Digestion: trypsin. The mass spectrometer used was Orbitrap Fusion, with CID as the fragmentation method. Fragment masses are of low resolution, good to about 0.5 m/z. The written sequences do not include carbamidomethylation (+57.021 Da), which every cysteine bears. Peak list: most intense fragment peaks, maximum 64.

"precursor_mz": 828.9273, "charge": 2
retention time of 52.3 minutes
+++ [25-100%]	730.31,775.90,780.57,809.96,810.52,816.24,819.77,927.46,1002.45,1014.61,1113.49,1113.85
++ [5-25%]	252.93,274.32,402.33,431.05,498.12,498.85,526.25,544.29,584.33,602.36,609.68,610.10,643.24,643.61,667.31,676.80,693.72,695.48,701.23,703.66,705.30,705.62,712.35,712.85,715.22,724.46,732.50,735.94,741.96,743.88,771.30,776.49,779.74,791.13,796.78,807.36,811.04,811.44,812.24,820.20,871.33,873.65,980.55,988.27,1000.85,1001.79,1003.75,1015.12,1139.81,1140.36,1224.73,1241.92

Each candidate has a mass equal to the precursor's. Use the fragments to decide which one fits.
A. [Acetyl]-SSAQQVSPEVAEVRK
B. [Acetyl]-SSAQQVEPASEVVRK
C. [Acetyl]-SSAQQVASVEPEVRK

A
Tally of matched b and y ions: 10 for A, 6 for B and 6 for C.

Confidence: confident
Fragment assignments:
1014.61: y9
927.46: y8
1113.49: y10
819.77: precursor-H2O++
730.31: b7
544.29: b5
643.24: b6
402.33: y3
602.36: y5
526.25: b5-H2O
712.35: b7-H2O
584.33: y5-H2O